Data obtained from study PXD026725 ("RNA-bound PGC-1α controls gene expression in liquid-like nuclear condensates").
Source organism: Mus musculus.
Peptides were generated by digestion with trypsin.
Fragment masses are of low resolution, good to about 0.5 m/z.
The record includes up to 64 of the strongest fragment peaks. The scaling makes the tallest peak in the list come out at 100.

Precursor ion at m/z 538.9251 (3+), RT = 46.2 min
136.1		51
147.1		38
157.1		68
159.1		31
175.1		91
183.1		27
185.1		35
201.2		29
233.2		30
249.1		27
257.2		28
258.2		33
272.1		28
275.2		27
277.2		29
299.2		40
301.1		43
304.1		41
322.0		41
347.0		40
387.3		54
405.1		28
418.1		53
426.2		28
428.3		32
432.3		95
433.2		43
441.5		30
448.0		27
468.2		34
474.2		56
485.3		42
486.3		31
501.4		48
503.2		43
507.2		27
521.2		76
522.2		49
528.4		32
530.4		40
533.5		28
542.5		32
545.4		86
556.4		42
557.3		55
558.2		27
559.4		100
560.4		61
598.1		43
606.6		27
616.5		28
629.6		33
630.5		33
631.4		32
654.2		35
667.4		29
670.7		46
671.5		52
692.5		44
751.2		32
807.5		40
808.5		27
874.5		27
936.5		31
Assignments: {"y1": 175.1, "y2": 304.1, "y3": 432.3, "y4": 545.4, "y5": 692.5, "y6": 807.5, "y7": 936.5, "y8++": 542.5, "y9++": 606.6, "y11++": 751.2, "b2": 275.2, "y1-H2O": 157.1, "y9+++ or b6++": 405.1, "y6 13C": 808.5}
Proposed peptides:
1) NC(cam)KEFEDFLKER	0.99
Mods: carbamidomethylation on C2; Chemical formula: C70H107N19O23S; Intensity explained: 25%; Bond coverage: 11 of 11; Order not shown by the fragments: none